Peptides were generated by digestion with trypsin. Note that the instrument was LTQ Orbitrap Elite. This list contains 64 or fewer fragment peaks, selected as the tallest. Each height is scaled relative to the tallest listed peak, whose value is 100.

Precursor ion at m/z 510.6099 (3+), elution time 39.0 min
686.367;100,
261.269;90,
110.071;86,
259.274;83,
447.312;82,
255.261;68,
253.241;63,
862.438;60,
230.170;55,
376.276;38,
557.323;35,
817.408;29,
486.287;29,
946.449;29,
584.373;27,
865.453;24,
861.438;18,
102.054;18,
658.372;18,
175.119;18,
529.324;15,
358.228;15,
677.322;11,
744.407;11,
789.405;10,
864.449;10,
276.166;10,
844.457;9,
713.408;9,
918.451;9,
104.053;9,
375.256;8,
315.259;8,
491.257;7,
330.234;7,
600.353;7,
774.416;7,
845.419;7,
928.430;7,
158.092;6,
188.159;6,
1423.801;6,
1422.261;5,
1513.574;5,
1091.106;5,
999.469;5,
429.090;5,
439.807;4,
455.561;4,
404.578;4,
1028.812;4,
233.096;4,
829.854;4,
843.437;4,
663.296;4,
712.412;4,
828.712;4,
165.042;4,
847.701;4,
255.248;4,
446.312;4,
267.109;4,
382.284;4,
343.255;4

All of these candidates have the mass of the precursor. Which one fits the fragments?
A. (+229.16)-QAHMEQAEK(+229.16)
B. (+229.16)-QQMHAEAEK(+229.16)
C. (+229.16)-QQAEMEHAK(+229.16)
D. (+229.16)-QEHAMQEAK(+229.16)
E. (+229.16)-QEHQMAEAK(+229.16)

Candidate C: (+229.16)-QQAEMEHAK(+229.16).

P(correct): 0.99
Fragment assignments:
* 376.28 = y1
* 447.31 = y2
* 584.37 = y3
* 713.41 = y4
* 844.46 = y5
* 358.23 = b1
* 486.29 = b2
* 557.32 = b3
* 686.37 = b4
* 817.41 = b5
* 946.45 = b6
* 928.43 = b6-H2O
* 330.23 = a1
* 529.32 = a3
* 658.37 = a4
* 918.45 = a6
* 267.11 = int EH
* 102.05 = Imm-E
* 104.05 = Imm-M
* 110.07 = Imm-H
* 230.17 = cleaved tag